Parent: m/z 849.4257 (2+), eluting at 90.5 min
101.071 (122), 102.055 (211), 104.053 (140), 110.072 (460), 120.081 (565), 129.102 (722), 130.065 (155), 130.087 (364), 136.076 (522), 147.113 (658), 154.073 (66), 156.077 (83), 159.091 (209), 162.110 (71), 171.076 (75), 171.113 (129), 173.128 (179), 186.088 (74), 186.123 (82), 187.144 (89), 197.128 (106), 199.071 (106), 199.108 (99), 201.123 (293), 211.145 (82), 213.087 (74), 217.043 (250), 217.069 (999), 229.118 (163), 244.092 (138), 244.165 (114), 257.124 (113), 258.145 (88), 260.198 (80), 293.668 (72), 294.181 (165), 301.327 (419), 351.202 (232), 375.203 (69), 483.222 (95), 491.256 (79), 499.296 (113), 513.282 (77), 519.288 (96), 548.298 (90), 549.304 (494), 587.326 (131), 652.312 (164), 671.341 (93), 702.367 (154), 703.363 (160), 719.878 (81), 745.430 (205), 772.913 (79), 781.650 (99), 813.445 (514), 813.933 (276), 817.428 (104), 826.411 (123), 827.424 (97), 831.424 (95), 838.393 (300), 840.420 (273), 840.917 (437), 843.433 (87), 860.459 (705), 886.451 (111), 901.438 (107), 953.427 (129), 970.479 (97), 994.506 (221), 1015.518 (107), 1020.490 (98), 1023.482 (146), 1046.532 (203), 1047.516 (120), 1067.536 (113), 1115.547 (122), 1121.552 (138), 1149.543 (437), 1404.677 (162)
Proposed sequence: RTIQFVDWCPTGFK
Est. probability: 0.99
Not ruled out: none close
Chemical formula: C79H116N20O20S
Calculated monoisotopic mass: 1696.8395 Da
Mass error: -1.6 ppm
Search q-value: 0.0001
Residues the ladder does not order: R1-Q4, F5-V6, P10-T11
Peak assignments: Q immonium 101.071; F immonium 120.081; y1-H2O 129.102; y1-NH3 130.087; y1 147.113; W immonium 159.091; y2 294.181; y3 351.202; int(QFV) 375.203; b4 499.296; y5 549.304; y6 652.312; b6 745.430; y7 838.393; p-H2O^2+ 840.420; p-NH3^2+ 840.917; b7-NH3 843.433; b7 860.459; y8 953.427; b8 1046.532; a9 1121.552; b9 1149.543; b12 1404.677

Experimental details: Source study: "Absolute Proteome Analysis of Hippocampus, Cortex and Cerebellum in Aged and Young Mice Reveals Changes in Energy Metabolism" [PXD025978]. The sample derives from Mus musculus. Recorded for this sample: strain: C57BL/10J; extract: SDS lysate, MED FASP LysC and trypsin digest. Proteins were proteolysed with trypsin. For these measurements the instrument was Q Exactive HF and fragmentation was done by HCD.